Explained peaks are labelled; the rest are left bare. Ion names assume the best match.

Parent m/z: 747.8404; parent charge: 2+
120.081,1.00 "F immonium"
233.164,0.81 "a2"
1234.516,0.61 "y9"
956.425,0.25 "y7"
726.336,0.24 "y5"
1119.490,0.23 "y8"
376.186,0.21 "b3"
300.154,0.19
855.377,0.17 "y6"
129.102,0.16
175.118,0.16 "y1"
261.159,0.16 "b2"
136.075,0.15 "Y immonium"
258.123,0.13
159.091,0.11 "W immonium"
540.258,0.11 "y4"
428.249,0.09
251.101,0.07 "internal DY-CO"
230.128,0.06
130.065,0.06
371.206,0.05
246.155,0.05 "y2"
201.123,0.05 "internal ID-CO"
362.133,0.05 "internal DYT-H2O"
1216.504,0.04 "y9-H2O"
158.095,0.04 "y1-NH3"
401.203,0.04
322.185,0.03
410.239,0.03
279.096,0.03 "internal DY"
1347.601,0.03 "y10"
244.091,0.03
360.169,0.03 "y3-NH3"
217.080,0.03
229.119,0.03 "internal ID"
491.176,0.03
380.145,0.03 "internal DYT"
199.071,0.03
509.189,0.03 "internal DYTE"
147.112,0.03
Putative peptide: FIDYTEWYMAR - almost certain
Modifications: none
Theoretical neutral mass: 1493.6649 Da
Intensity explained: 82%
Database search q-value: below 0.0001

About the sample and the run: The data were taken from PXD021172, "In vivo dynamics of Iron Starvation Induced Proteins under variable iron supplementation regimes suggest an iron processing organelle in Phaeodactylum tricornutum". The specimen is from Phaeodactylum tricornutum. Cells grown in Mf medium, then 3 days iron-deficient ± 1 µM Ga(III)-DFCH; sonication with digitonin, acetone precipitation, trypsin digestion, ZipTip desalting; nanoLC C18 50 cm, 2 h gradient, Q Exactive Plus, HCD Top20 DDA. Experimental condition: material: cells. The digest was prepared with trypsin. What were the spectra measured on? Q Exactive Plus.